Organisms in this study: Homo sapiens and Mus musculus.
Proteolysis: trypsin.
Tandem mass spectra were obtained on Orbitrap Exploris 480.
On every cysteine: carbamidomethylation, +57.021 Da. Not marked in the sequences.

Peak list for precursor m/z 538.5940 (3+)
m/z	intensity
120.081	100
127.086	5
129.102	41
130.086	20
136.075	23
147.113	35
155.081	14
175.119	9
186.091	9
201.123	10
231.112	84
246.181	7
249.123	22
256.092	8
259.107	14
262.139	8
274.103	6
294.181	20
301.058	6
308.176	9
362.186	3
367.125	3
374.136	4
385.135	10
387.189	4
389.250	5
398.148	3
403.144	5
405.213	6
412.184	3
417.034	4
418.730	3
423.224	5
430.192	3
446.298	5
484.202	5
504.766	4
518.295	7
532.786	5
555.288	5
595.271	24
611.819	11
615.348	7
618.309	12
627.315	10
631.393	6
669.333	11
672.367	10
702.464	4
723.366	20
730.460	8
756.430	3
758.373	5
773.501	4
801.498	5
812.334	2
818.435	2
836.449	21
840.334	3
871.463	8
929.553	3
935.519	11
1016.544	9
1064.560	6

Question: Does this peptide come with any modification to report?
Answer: No.

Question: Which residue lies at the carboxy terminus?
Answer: Lysine (K)

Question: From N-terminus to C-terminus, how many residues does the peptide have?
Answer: Its length is 14 residues.

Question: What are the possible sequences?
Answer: EFDGTEVLKGDEFK
Probability correct: 0.99

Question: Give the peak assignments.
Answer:
147.113	y1
294.181	y2
423.224	y3
595.271	y5
723.366	y6
362.186	y6²⁺
836.449	y7
418.730	y7²⁺
935.519	y8
1064.560	y9
532.786	y9²⁺
611.819	y11²⁺
669.333	y12²⁺
129.102	y1-H2O
130.086	y1-NH3
405.213	y3-H2O
818.435	y7-H2O
259.107	b2-H2O
374.136	b3-H2O
249.123	a2
256.092	internal DGT-H2O
274.103	internal DGT
387.189	internal GTEV
403.144	internal DGTE
430.192	internal KGDE
120.081	Imm-F